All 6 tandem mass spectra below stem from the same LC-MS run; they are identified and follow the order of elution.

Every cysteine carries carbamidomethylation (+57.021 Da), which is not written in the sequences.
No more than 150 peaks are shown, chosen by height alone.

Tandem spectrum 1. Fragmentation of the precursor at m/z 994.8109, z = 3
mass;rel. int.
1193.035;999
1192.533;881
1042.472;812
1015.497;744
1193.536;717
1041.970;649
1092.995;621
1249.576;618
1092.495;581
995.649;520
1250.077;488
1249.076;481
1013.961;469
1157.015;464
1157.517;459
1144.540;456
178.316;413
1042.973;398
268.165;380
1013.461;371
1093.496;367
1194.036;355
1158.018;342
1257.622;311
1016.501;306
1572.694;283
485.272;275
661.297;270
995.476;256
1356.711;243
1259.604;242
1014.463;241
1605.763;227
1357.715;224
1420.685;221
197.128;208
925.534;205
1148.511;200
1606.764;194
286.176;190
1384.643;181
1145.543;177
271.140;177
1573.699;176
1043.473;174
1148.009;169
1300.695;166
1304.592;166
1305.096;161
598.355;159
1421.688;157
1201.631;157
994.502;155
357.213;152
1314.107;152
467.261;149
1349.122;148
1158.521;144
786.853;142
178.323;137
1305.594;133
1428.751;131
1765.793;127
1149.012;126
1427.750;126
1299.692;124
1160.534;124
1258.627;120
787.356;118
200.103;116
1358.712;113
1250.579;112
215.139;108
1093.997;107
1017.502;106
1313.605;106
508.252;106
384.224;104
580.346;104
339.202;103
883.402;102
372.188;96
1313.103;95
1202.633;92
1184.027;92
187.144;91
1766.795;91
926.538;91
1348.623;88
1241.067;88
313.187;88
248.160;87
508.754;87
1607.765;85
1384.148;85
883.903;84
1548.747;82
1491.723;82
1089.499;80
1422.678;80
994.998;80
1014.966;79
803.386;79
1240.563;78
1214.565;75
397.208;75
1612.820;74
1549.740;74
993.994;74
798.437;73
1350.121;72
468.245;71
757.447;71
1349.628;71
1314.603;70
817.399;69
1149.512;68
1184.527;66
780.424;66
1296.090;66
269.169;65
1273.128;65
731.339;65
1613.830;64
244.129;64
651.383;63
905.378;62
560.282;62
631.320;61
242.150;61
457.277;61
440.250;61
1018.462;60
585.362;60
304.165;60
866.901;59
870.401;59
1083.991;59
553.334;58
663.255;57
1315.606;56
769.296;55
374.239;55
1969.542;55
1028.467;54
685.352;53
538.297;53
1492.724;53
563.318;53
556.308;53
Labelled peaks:
187.144	a2+
197.128	b2-H2O+
200.103	int AQ
215.139	b2+
242.150	int QL
244.129	y2-H2O+
268.165	b3-H2O+
269.169	b3-H2O+ isotope
271.140	int AAQ
286.176	b3+
313.187	int AQL
339.202	b4-H2O+
357.213	b4+
372.188	int TAAQ
384.224	int AAQL
457.277	a5+
467.261	b5-H2O+
468.245	b5-NH3+
485.272	b5+
508.252	y9++
508.754	y9++ isotope
580.346	b6-H2O+
598.355	b6+
651.383	b7-H2O+
661.297	y6+
780.424	b8-H2O+
798.437	b8+
803.386	y15++
817.399	y7+
883.402	y16++
883.903	y16++ isotope
1013.461	y18++
1013.961	y18++ isotope
1014.463	y18++ 2nd isotope
1014.966	y18++ 3rd isotope
1015.497	y9+
1016.501	y9+ isotope
1017.502	y9+ 2nd isotope
1041.970	y19++
1042.472	y19++ isotope
1042.973	y19++ 2nd isotope
1043.473	y19++ 3rd isotope
1092.495	y20++
1092.995	y20++ isotope
1093.496	y20++ 2nd isotope
1093.997	y20++ 3rd isotope
1144.540	y10+
1145.543	y10+ isotope
1148.009	y21-H2O++
1148.511	y21-H2O++ isotope
1149.012	y21-H2O++ 2nd isotope
1149.512	y21-H2O++ 3rd isotope
1157.015	y21++
1157.517	y21++ isotope
1158.018	y21++ 2nd isotope
1158.521	y21++ 3rd isotope
1184.027	y22-NH3++
1184.527	y22-NH3++ isotope
1192.533	y22++
1193.035	y22++ isotope
1193.536	y22++ 2nd isotope
1194.036	y22++ 3rd isotope
1240.563	y23-NH3++
1241.067	y23-NH3++ isotope
1249.076	y23++
1249.576	y23++ isotope
1250.077	y23++ 2nd isotope
1250.579	y23++ 3rd isotope
1257.622	y11+
1258.627	y11+ isotope
1304.592	y24-NH3++
1305.096	y24-NH3++ isotope
1305.594	y24-NH3++ 2nd isotope
1313.103	y24++
1313.605	y24++ isotope
1314.107	y24++ 2nd isotope
1314.603	y24++ 3rd isotope
1348.623	y25++
1349.122	y25++ isotope
1349.628	y25++ 2nd isotope
1350.121	y25++ 3rd isotope
1384.148	y26++
1384.643	y26++ isotope
1420.685	y12+
1421.688	y12+ isotope
1491.723	y13+
1492.724	y13+ isotope
1548.747	y14+
1549.740	y14+ isotope
1605.763	y15+
1606.764	y15+ isotope
1607.765	y15+ 2nd isotope
1765.793	y16+
1766.795	y16+ isotope
Candidate sequences:
1) LTAAQLAETGPYCGGAYIEPTRPGMNDK selected as M+1 (99%)

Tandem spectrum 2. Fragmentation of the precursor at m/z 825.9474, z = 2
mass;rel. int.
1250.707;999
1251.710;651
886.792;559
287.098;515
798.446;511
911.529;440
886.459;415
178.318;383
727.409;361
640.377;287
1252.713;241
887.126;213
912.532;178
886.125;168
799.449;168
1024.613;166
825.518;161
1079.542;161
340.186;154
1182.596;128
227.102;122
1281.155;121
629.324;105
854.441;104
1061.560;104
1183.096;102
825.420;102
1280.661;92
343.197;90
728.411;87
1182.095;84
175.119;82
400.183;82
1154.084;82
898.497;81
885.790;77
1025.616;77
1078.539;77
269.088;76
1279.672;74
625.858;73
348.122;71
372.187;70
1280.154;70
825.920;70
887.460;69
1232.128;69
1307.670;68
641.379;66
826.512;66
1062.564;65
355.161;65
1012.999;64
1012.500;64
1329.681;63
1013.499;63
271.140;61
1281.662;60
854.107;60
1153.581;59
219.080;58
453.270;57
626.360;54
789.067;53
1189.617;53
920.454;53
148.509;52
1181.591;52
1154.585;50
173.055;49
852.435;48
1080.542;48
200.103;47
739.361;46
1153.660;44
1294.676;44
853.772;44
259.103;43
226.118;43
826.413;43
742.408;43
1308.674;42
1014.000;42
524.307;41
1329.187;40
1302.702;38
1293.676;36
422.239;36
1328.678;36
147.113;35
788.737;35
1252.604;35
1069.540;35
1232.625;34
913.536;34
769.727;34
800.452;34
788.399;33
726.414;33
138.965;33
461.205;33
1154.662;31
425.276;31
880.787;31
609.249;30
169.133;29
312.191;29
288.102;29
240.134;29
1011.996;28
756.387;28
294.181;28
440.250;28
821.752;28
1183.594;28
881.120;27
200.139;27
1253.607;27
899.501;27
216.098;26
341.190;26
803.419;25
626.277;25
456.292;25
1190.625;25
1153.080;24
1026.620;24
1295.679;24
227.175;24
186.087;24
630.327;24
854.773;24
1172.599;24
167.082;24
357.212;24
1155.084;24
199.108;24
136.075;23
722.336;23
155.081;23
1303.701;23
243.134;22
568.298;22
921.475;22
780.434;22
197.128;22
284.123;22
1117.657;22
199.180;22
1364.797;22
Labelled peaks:
173.055	b2+
175.119	y1+
199.108	int PE-CO
199.180	int II-CO
227.102	int PE
227.175	int II
243.134	int EI
259.103	a3+
269.088	b3-H2O+
287.098	b3+
288.102	b3+ isotope
340.186	int LPE
341.190	int LPE isotope
372.187	a4+
400.183	b4+
453.270	int LPEI
456.292	y4+
524.307	int PEIIA
609.249	b6-NH3+
625.858	y12++
626.277	b6+
626.360	y12++ isotope
640.377	y6+
641.379	y6+ isotope
722.336	b7-NH3+
727.409	y7+
728.411	y7+ isotope
739.361	b7+
780.434	y8-H2O+
798.446	y8+
799.449	y8+ isotope
800.452	y8+ 2nd isotope
911.529	y9+
912.532	y9+ isotope
913.536	y9+ 2nd isotope
1024.613	y10+
1025.616	y10+ isotope
1026.620	y10+ 2nd isotope
1153.660	y11+
1154.662	y11+ isotope
1250.707	y12+
1251.710	y12+ isotope
1252.713	y12+ 2nd isotope
Candidate sequences:
1) DGNLPEIIASPSPIAR selected as M+1 (99%)

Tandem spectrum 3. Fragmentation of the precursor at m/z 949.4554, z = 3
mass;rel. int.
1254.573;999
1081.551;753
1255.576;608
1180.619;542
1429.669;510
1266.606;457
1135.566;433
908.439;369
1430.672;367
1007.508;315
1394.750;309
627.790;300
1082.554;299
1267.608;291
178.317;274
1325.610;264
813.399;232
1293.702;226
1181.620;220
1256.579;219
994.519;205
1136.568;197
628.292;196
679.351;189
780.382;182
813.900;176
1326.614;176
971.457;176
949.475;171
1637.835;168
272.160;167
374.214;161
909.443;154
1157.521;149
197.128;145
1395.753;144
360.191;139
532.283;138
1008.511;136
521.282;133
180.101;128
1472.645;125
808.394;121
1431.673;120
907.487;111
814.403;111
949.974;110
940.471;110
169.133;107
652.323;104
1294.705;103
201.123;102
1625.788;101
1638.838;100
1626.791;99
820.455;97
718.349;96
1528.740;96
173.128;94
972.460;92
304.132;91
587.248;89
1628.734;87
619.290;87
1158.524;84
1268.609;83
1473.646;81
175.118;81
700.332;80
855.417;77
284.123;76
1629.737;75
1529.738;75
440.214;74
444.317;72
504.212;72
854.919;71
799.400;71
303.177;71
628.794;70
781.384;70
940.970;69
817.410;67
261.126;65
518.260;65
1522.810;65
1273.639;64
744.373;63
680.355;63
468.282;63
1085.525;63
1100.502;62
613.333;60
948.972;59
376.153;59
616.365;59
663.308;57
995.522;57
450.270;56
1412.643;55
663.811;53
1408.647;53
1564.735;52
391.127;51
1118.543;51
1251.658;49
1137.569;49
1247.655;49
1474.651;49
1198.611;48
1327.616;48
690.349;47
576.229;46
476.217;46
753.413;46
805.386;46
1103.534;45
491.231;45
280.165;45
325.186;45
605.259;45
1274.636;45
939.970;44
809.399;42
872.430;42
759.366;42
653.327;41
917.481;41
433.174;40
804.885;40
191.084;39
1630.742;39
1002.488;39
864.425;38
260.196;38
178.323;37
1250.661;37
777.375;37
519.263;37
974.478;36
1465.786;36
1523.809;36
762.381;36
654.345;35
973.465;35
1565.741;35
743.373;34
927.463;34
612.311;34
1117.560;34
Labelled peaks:
173.128	a2+
175.118	y1+
201.123	b2+
272.160	b3+
284.123	int EGP
303.177	y2+
304.132	int GVM[Oxidation]
374.214	y3+
532.283	y5+
576.229	int PGEYE
627.790	y11++
628.292	y11++ isotope
628.794	y11++ 2nd isotope
663.308	y12++
663.811	y12++ isotope
679.351	y6+
680.355	y6+ isotope
759.366	b8-H2O+
777.375	b8+
808.394	y7+
809.399	y7+ isotope
971.457	y8+
972.460	y8+ isotope
973.465	y8+ 2nd isotope
1002.488	b11+
1085.525	b12-H2O+
1100.502	y9+
1103.534	b12+
1157.521	y10+
1158.524	y10+ isotope
1198.611	b13-H2O+
1254.573	y11+
1255.576	y11+ isotope
1256.579	y11+ 2nd isotope
1273.639	b14+
1274.636	b14+ isotope
1325.610	y12+
1326.614	y12+ isotope
1327.616	y12+ 2nd isotope
1408.647	y13-CH4SO+
1472.645	y13+
1473.646	y13+ isotope
1474.651	y13+ 2nd isotope
1564.735	y15-CH4SO+
1565.741	y15-CH4SO+ isotope
1628.734	y15+
1629.737	y15+ isotope
1630.742	y15+ 2nd isotope
Candidate sequences:
1) SIAFGTAEGPATIGVM[Oxidation]APGEYEFGTAQR selected as M+2 (99%)

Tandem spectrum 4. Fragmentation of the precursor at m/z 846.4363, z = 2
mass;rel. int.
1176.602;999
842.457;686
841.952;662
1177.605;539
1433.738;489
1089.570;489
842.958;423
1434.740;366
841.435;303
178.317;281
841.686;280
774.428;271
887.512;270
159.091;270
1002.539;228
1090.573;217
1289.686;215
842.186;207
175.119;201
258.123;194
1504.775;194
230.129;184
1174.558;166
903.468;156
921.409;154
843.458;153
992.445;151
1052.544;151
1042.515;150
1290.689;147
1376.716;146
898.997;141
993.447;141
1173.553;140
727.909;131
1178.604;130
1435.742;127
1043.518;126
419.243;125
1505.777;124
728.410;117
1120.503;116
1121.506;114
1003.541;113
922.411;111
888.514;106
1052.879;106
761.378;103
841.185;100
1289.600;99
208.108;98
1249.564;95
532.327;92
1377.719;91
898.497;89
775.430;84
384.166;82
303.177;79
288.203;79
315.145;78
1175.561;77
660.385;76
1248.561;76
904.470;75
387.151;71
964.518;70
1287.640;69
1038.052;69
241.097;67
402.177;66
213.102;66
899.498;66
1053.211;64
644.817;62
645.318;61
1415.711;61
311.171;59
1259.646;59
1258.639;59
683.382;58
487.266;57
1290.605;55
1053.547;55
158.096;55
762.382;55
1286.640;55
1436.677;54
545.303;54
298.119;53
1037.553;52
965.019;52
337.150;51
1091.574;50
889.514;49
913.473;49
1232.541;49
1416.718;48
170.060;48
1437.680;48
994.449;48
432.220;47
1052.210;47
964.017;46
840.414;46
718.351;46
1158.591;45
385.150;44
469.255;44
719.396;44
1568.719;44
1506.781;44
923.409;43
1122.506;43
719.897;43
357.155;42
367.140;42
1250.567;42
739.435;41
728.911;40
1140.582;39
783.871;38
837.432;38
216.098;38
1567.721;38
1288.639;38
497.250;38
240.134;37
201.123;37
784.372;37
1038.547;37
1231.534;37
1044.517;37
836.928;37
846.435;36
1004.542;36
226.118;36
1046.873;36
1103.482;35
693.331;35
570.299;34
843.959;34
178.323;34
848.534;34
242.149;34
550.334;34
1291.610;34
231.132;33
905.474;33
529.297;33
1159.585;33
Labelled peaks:
159.091	imm. W
175.119	y1+
201.123	int SL
216.098	int AGS
230.129	a2+
231.132	a2+ isotope
242.149	int QL
258.123	b2+
288.203	y2+
315.145	b3+
384.166	b4-H2O+
402.177	b4+
419.243	y3+
497.250	b5-H2O+
532.327	y4+
660.385	y5+
774.428	y6+
775.430	y6+ isotope
836.928	precursor-H2O++
837.432	precursor-H2O++ isotope
887.512	y7+
888.514	y7+ isotope
889.514	y7+ 2nd isotope
1002.539	y8+
1003.541	y8+ isotope
1004.542	y8+ 2nd isotope
1089.570	y9+
1090.573	y9+ isotope
1091.574	y9+ 2nd isotope
1158.591	y10-H2O+
1159.585	y10-H2O+ isotope
1176.602	y10+
1177.605	y10+ isotope
1178.604	y10+ 2nd isotope
1289.686	y11+
1290.689	y11+ isotope
1376.716	y12+
1377.719	y12+ isotope
1433.738	y13+
1434.740	y13+ isotope
1435.742	y13+ 2nd isotope
1504.775	y14+
1505.777	y14+ isotope
1506.781	y14+ 2nd isotope
Candidate sequences:
1) WAGSLSSDINQLMLR selected as M+1 (99%)

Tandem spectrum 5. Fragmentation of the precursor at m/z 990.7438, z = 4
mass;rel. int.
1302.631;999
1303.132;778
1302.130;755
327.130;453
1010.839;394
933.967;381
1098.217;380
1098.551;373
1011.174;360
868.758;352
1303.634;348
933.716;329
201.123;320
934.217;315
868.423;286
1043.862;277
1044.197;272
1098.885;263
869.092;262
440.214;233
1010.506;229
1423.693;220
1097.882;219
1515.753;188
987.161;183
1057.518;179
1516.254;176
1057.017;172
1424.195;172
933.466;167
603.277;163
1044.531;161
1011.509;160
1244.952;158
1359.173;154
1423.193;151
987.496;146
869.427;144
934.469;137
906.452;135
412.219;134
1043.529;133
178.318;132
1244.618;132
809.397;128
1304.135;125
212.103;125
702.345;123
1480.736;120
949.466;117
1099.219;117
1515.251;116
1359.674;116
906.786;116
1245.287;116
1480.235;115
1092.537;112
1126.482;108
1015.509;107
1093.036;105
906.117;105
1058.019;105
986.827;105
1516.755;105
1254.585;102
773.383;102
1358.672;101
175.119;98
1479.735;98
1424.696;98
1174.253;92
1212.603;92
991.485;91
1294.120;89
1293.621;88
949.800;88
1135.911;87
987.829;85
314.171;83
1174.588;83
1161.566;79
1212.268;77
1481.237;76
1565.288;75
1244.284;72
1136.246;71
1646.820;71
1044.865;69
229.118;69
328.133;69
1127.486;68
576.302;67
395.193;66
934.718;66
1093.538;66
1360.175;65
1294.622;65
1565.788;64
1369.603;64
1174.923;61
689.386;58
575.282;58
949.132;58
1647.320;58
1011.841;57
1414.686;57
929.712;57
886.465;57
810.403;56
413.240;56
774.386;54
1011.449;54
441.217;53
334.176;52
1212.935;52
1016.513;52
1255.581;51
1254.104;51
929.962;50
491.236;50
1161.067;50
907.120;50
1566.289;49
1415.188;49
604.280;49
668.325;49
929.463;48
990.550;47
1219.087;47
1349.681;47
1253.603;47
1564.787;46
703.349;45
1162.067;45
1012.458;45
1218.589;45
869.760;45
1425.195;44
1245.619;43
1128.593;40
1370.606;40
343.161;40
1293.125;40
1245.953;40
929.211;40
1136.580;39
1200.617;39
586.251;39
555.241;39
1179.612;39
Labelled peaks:
175.119	y1+
201.123	a2+
212.103	int PN
229.118	b2+
314.171	int AIE
327.130	int PND
328.133	int PND isotope
334.176	int YVA
343.161	int NDI
412.219	a4+
413.240	int VAIE
440.214	b4+
441.217	b4+ isotope
491.236	int PANHA
555.241	b5+
603.277	int PNDIY
604.280	int PNDIY isotope
668.325	b6+
702.345	int PNDIYV
703.349	int PNDIYV isotope
809.397	y6+
810.403	y6+ isotope
868.423	y22+++
868.758	y22+++ isotope
869.092	y22+++ 2nd isotope
869.427	y22+++ 3rd isotope
906.117	y23+++
906.452	y23+++ isotope
906.786	y23+++ 2nd isotope
907.120	y23+++ 3rd isotope
933.466	y32++++
933.716	y32++++ isotope
933.967	y32++++ 2nd isotope
934.217	y32++++ 3rd isotope
949.132	y24+++
949.466	y24+++ isotope
949.800	y24+++ 2nd isotope
986.827	y25+++
987.161	y25+++ isotope
987.496	y25+++ 2nd isotope
987.829	y25+++ 3rd isotope
1010.506	y26+++
1010.839	y26+++ isotope
1011.174	y26+++ 2nd isotope
1011.449	y8+
1011.509	y26+++ 3rd isotope
1012.458	y8+ isotope
1043.529	y27+++
1043.862	y27+++ isotope
1044.197	y27+++ 2nd isotope
1044.531	y27+++ 3rd isotope
1057.017	y17++
1057.518	y17++ isotope
1058.019	y17++ 2nd isotope
1092.537	y18++
1093.036	y18++ isotope
1093.538	y18++ 2nd isotope
1097.882	y28+++
1098.217	y28+++ isotope
1098.551	y28+++ 2nd isotope
1098.885	y28+++ 3rd isotope
1126.482	y9+
1127.486	y9+ isotope
1161.067	y19++
1161.566	y19++ isotope
1162.067	y19++ 2nd isotope
1244.284	y32+++
1244.618	y32+++ isotope
1244.952	y32+++ 2nd isotope
1245.287	y32+++ 3rd isotope
1253.603	y21++
1254.104	y21++ isotope
1254.585	y10+
1255.581	y10+ isotope
1293.125	y22-H2O++
1293.621	y22-NH3++
1294.120	y22-NH3++ isotope
1294.622	y22-NH3++ 2nd isotope
1302.130	y22++
1302.631	y22++ isotope
1303.132	y22++ 2nd isotope
1303.634	y22++ 3rd isotope
1358.672	y23++
1359.173	y23++ isotope
1359.674	y23++ 2nd isotope
1360.175	y23++ 3rd isotope
1369.603	y11+
1370.606	y11+ isotope
1414.686	y24-NH3++
1415.188	y24-NH3++ isotope
1423.193	y24++
1423.693	y24++ isotope
1424.195	y24++ 2nd isotope
1424.696	y24++ 3rd isotope
1479.735	y25++
1480.235	y25++ isotope
1480.736	y25++ 2nd isotope
1481.237	y25++ 3rd isotope
1515.251	y26++
1515.753	y26++ isotope
1516.254	y26++ 2nd isotope
1516.755	y26++ 3rd isotope
1564.787	y27++
1565.288	y27++ isotope
1565.788	y27++ 2nd isotope
1566.289	y27++ 3rd isotope
Candidate sequences:
1) DLPNDIYVAIEIPANHAPIKYEIDKDSDCLFVDR selected as M+1 (99%)

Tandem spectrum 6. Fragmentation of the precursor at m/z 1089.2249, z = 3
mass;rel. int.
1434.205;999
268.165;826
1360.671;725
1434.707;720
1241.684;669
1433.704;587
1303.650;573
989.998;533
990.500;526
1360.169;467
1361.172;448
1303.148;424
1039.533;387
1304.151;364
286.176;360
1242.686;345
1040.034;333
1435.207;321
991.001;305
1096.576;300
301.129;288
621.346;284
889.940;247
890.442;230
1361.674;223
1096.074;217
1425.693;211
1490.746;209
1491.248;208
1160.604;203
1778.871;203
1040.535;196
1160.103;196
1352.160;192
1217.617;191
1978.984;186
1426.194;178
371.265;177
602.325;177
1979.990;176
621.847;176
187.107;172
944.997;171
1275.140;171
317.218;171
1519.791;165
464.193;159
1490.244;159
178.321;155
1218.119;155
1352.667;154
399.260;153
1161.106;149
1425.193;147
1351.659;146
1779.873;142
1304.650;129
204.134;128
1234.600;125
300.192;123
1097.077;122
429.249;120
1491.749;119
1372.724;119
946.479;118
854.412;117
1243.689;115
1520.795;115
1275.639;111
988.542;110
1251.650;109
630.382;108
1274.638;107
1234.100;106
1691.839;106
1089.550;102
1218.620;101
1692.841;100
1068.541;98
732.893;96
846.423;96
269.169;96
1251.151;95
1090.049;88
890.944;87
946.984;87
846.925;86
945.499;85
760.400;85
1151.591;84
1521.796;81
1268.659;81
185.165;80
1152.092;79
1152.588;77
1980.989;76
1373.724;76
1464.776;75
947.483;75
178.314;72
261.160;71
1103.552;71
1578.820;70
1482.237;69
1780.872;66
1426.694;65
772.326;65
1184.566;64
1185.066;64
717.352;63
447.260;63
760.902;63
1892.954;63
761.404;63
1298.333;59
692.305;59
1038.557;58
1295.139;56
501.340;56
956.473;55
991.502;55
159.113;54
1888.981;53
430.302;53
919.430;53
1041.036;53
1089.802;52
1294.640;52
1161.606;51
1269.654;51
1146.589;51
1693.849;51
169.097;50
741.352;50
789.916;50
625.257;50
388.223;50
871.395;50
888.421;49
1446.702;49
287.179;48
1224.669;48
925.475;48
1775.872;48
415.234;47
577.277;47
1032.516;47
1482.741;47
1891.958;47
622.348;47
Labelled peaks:
159.113	y3++
169.097	b2-H2O+
187.107	b2+
204.134	y2+
261.160	int IF
268.165	b3-H2O+
269.169	b3-H2O+ isotope
286.176	b3+
287.179	b3+ isotope
300.192	y3-NH3+
317.218	y3+
371.265	a4+
399.260	b4+
430.302	y4+
447.260	int SVIF
501.340	y5+
621.346	y12++
621.847	y12++ isotope
622.348	y12++ 2nd isotope
630.382	y6+
760.400	y14++
760.902	y14++ isotope
761.404	y14++ 2nd isotope
846.423	y16++
846.925	y16++ isotope
889.940	y17++
890.442	y17++ isotope
890.944	y17++ 2nd isotope
988.542	y9+
989.998	y19++
990.500	y19++ isotope
991.001	y19++ 2nd isotope
991.502	y19++ 3rd isotope
1039.533	y20++
1040.034	y20++ isotope
1040.535	y20++ 2nd isotope
1041.036	y20++ 3rd isotope
1096.074	y21++
1096.576	y21++ isotope
1097.077	y21++ 2nd isotope
1151.591	y22-NH3++
1152.092	y22-NH3++ isotope
1152.588	y22-NH3++ 2nd isotope
1160.103	y22++
1160.604	y22++ isotope
1161.106	y22++ 2nd isotope
1161.606	y22++ 3rd isotope
1217.617	y23++
1218.119	y23++ isotope
1218.620	y23++ 2nd isotope
1224.669	y12-NH3+
1241.684	y12+
1242.686	y12+ isotope
1243.689	y12+ 2nd isotope
1268.659	b12-H2O+
1269.654	b12-H2O+ isotope
1274.638	y24++
1275.140	y24++ isotope
1275.639	y24++ 2nd isotope
1294.640	y25-NH3++
1295.139	y25-NH3++ isotope
1303.148	y25++
1303.650	y25++ isotope
1304.151	y25++ 2nd isotope
1304.650	y25++ 3rd isotope
1351.659	y26-NH3++
1352.160	y26-NH3++ isotope
1352.667	y26-NH3++ 2nd isotope
1360.169	y26++
1360.671	y26++ isotope
1361.172	y26++ 2nd isotope
1361.674	y26++ 3rd isotope
1372.724	y13+
1373.724	y13+ isotope
1425.193	y27-NH3++
1425.693	y27-NH3++ isotope
1426.194	y27-NH3++ 2nd isotope
1426.694	y27-NH3++ 3rd isotope
1433.704	y27++
1434.205	y27++ isotope
1434.707	y27++ 2nd isotope
1435.207	y27++ 3rd isotope
1490.244	y28++
1490.746	y28++ isotope
1491.248	y28++ 2nd isotope
1491.749	y28++ 3rd isotope
1519.791	y14+
1520.795	y14+ isotope
1521.796	y14+ 2nd isotope
1691.839	y16+
1692.841	y16+ isotope
1693.849	y16+ 2nd isotope
1778.871	y17+
1779.873	y17+ isotope
1780.872	y17+ 2nd isotope
1891.958	y18+
1892.954	y18+ isotope
1978.984	y19+
1979.990	y19+ isotope
1980.989	y19+ 2nd isotope
Candidate sequences:
1) VSVIFNGNDQLVSLSGDFMPGVSRDEALLGK selected as M+1 (99%)

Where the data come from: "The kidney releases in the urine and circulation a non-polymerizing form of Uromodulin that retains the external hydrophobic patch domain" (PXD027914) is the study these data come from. The sample: organism: Homo sapiens; method: Orbitrap Fusion Lumos, trypsin digest, EThcD. The peptides result from digestion with trypsin. Dissociation method: HCD.